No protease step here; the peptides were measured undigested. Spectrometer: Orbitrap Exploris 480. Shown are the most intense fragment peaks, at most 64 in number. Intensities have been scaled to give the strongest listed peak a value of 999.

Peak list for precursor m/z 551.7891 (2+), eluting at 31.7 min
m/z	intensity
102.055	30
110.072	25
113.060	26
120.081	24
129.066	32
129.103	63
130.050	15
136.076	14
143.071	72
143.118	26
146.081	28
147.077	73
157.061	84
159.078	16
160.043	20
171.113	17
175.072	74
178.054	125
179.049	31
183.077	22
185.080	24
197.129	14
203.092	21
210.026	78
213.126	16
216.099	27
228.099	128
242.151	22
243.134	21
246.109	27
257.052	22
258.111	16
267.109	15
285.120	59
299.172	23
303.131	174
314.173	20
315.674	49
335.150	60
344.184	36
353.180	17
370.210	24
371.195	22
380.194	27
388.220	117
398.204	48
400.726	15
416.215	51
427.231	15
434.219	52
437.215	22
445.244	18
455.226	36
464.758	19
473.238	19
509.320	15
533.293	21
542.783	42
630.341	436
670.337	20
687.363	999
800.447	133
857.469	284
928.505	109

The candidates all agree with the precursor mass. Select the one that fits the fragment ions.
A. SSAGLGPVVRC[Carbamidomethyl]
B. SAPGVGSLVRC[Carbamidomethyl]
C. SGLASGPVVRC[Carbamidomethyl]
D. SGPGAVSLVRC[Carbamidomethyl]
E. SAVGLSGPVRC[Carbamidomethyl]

A, peptide SSAGLGPVVRC[Carbamidomethyl].

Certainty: confident
Fragment matches: 179.049 = y1; 335.150 = y2; 434.219 = y3; 533.293 = y4; 630.341 = y5; 315.674 = y5^2; 687.363 = y6; 344.184 = y6^2; 800.447 = y7; 400.726 = y7^2; 857.469 = y8; 928.505 = y9; 464.758 = y9^2; 175.072 = b2; 246.109 = b3; 303.131 = b4; 416.215 = b5; 473.238 = b6; 670.337 = y6-NH3; 157.061 = b2-H2O; 228.099 = b3-H2O; 285.120 = b4-H2O; 398.204 = b5-H2O; 455.226 = b6-H2O; 147.077 = a2; 388.220 = a5; 445.244 = a6; 542.783 = p-H2O^2; 129.066 = internal AG; 143.118 = internal GL-CO; 159.078 = internal SA; 171.113 = internal GL; 197.129 = internal PV; 216.099 = internal SAG; 242.151 = internal AGL; 299.172 = internal AGLG